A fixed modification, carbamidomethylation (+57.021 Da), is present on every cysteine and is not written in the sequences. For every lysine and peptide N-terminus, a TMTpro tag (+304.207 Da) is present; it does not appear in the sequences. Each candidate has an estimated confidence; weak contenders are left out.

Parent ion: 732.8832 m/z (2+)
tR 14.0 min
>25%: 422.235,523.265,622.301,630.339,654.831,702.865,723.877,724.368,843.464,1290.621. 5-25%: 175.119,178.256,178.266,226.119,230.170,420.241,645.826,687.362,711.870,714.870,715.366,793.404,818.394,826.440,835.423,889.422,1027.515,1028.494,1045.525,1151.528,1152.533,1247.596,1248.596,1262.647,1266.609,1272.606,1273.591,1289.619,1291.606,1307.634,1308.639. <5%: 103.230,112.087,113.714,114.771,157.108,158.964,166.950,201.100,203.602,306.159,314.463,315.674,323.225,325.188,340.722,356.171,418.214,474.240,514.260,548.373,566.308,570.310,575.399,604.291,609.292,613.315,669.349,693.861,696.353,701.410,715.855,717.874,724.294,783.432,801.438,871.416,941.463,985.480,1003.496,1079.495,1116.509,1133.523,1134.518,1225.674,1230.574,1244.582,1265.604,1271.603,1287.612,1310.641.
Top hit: DSDGRPQVMR
ID confidence: very strong
Formula: C53[13C]7H102N18[15N]2O20S
Cleavages seen: 5 of 9
Order not fixed by the main ion series: S2-D3, G4-R5, P6-V8
Labelled peaks: 112.087 is immonium R-NH3, 157.108 is y1-H2O, 175.119 is y1, 226.119 is int. PQ, 306.159 is y2, 315.674 is y5^2+, 325.188 is int. PQV, 418.214 is b5^2+, 420.241 is b1, 422.235 is y7^2+, 514.260 is y9-H2O^2+, 523.265 is y9^2+, 604.291 is b3-H2O, 613.315 is y5-NH3, 622.301 is b3, 630.339 is y5, 645.826 is b9^2+, 723.877 is prec-H2O^2+, 724.368 is prec-NH3^2+, 818.394 is b5-NH3, 826.440 is y7-NH3, 835.423 is b5, 843.464 is y7, 941.463 is y8-NH3, 1027.515 is y9-H2O, 1028.494 is y9-NH3, 1045.525 is y9

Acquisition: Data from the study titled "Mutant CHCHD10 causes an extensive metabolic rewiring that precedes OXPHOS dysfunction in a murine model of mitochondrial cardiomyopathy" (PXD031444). The sample was prepared from Mus musculus. Protease for the digest: trypsin. Peptides were fragmented with HCD and the spectra were recorded on Orbitrap Fusion Lumos.